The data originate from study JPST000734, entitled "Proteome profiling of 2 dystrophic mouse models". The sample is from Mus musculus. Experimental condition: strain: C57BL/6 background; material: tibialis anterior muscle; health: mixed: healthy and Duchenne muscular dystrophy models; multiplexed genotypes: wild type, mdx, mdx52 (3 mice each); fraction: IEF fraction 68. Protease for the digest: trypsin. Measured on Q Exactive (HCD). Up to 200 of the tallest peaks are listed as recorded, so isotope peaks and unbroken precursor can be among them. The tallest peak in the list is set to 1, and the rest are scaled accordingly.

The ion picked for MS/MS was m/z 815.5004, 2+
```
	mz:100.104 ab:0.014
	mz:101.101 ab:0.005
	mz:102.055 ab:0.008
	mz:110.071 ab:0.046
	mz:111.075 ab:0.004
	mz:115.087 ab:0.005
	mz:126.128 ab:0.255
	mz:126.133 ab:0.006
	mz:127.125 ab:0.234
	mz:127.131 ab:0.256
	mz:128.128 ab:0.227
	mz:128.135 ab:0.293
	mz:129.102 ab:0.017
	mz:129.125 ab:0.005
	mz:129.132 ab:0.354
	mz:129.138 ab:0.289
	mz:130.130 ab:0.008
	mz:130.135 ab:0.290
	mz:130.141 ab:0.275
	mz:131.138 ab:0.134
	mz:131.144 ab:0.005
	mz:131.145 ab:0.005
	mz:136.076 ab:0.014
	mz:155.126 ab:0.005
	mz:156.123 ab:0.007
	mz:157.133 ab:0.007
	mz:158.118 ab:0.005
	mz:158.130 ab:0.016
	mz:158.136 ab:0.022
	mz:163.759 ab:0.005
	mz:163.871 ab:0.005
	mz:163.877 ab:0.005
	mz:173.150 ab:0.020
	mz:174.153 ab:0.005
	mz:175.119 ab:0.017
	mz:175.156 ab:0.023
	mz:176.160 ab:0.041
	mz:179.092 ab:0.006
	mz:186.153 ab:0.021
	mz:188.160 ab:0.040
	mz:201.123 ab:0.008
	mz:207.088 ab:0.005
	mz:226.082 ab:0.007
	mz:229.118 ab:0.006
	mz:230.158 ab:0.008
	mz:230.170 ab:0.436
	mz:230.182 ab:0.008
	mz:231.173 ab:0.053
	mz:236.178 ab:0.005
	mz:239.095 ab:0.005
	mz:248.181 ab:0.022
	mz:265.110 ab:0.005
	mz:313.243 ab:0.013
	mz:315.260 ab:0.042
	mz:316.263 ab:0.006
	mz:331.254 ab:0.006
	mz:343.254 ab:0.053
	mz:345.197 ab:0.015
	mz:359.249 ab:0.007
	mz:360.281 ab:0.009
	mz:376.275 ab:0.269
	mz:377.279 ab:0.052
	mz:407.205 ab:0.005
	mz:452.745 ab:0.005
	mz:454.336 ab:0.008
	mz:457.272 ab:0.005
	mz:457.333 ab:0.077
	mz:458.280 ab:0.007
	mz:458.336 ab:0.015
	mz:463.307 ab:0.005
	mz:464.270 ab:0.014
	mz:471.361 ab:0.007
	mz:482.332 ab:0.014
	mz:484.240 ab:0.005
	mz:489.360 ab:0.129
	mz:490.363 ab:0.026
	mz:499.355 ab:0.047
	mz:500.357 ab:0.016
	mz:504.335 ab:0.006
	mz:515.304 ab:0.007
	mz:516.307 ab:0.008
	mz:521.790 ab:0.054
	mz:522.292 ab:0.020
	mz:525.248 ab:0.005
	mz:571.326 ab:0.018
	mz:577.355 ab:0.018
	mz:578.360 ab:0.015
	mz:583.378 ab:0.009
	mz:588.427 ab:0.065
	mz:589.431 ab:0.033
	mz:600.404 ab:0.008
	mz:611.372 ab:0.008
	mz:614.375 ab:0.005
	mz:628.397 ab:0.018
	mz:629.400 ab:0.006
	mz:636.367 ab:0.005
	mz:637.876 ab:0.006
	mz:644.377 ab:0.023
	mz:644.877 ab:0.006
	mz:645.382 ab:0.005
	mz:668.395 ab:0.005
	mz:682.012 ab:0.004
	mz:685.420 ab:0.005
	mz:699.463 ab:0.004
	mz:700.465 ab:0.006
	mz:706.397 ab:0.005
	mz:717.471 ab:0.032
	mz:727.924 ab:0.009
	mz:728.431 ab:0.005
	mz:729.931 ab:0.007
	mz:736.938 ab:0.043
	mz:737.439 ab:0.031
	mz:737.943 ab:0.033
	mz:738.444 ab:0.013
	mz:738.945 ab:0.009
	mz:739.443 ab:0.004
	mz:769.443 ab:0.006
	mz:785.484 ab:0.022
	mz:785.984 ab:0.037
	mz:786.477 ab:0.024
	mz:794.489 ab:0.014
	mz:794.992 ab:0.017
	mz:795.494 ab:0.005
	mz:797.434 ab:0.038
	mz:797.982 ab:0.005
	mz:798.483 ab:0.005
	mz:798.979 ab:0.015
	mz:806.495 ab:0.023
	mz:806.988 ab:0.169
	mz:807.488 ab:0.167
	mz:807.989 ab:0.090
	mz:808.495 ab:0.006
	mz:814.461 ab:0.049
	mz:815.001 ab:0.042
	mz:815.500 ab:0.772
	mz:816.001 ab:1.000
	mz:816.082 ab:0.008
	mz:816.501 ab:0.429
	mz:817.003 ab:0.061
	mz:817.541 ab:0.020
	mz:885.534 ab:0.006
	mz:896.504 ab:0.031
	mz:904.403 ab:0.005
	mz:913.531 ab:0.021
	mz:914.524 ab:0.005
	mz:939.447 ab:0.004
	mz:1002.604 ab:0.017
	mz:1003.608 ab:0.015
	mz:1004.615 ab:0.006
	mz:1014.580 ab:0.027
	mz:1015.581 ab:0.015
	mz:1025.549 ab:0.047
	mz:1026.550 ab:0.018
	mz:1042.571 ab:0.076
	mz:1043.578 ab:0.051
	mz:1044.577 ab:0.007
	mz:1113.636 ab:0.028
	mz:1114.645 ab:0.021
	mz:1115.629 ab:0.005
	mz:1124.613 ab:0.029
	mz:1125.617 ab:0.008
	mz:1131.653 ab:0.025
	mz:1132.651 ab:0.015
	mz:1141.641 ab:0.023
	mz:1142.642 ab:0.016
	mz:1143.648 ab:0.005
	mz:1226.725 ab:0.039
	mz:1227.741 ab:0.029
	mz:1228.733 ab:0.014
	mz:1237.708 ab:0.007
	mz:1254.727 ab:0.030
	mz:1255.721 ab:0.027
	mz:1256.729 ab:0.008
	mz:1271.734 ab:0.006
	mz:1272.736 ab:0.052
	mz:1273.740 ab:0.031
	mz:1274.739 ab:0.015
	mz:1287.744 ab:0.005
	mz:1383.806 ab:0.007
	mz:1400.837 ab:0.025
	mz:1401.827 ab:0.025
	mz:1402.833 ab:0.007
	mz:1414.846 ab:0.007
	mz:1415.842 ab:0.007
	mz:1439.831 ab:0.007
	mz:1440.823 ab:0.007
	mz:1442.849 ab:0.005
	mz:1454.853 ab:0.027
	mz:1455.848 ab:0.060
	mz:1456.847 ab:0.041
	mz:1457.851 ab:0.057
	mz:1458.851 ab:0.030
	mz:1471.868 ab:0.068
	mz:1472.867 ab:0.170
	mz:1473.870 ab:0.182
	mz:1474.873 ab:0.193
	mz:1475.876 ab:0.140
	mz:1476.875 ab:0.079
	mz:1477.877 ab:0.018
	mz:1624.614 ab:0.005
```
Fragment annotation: y1 at 376.275, y2 at 489.360, y3 at 588.427, y4 at 717.471, y7 at 1002.604, y8 at 1131.653, y9 at 1287.744, y9^2+ at 644.377, b1 at 343.254, b2 at 499.355, b3 at 628.397, b4 at 685.420, b6 at 913.531, b6^2+ at 457.272, b7 at 1042.571, b7^2+ at 521.790, b8 at 1141.641, b8^2+ at 571.326, b9 at 1254.727, y1-NH3 at 359.249, y4-H2O at 699.463, y8-H2O at 1113.636, b2-NH3 at 482.332, b3-NH3 at 611.372, b4-NH3 at 668.395, b5-NH3 at 797.434, b6-NH3 at 896.504, b7-NH3 at 1025.549, b8-NH3 at 1124.613, b9-NH3 at 1237.708, a1 at 315.260, a2 at 471.361, a3 at 600.404, a6 at 885.534, a7 at 1014.580, a9 at 1226.725, precursor-H2O^2+ at 806.495, precursor-NH3^2+ at 806.988, precursor^2+ at 815.500, imm E at 102.055, cleaved tag at 230.170, reporter at 126.128, reporter at 126.133, reporter at 127.125, reporter at 127.131, reporter at 128.128, reporter at 128.135, reporter at 129.125, reporter at 129.132, reporter at 129.138, reporter at 130.130, reporter at 130.135, reporter at 130.141, reporter at 131.138, reporter at 131.144, reporter at 131.145, cleaved tag M+1 at 231.173, a1 M+1 at 316.263, y1 M+1 at 377.279, y2 M+1 at 490.363, b2 M+1 at 500.357, b7^2+ M+1 at 522.292, y3 M+1 at 589.431, b3 M+1 at 629.400, y9^2+ M+1 at 644.877, y9^2+ M+2 at 645.382, precursor-NH3^2+ M+1 at 807.488, precursor-NH3^2+ M+2 at 807.989, precursor-NH3^2+ M+3 at 808.495, precursor^2+ M+1 at 816.001, precursor^2+ M+2 at 816.501, precursor^2+ M+3 at 817.003, y7 M+1 at 1003.608, y7 M+2 at 1004.615, a7 M+1 at 1015.581, b7-NH3 M+1 at 1026.550, b7 M+1 at 1043.578, b7 M+2 at 1044.577, y8-H2O M+1 at 1114.645, b8-NH3 M+1 at 1125.617, y8 M+1 at 1132.651, b8 M+1 at 1142.642, b8 M+2 at 1143.648, b9 M+1 at 1255.721, b9 M+2 at 1256.729
Best match: [+229.1629]-IREGEVEVLK[+229.1629] (0.99)
Mods: a TMT 6/10/11-plex tag on the N-terminus and a TMT 6/10/11-plex tag on K10 | Formula: C67[13C]8H130N16[15N]2O21 | Theoretical neutral mass: 1628.9867 Da | Precursor error: -0.3 ppm | Protein's organism: Mus musculus | Measured neutral mass: 1628.986 Da | Residues whose order the peaks leave open: E5-V6